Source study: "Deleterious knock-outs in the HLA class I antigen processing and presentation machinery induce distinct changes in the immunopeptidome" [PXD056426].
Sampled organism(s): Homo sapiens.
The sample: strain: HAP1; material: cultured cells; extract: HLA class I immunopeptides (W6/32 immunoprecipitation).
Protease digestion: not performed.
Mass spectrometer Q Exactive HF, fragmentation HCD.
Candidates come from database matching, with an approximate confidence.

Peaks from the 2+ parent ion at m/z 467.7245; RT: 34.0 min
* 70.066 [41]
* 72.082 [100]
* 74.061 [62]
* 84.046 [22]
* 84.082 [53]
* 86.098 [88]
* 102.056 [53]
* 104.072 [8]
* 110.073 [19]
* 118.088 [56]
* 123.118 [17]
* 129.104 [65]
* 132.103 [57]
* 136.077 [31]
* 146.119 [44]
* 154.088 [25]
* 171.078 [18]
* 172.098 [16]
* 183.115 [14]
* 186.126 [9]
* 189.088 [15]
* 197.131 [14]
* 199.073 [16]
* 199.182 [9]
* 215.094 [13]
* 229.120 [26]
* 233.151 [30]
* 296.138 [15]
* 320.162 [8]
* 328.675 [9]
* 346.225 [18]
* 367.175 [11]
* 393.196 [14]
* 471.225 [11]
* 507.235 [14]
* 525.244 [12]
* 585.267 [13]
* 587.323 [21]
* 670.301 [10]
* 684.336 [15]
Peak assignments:
72.082  imm(V)
74.061  imm(T)
84.046  imm(E-H2O)
102.056  imm(E)
110.073  imm(H)
118.088  y1
136.077  imm(Y)
229.120  y2-H2O
296.138  b3
367.175  b4
507.235  b6-H2O
525.244  b6
670.301  b7-H2O
Peptide: SAHAGTYEV
Confidence: probable, 90%
Calculated mass: 933.4192 Da
Error: +16.3 ppm
Cleavages seen: 4 of 8
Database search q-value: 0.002
Species: Homo sapiens
Order not shown by the fragments: S1-H3, G5-T6, Y7-E8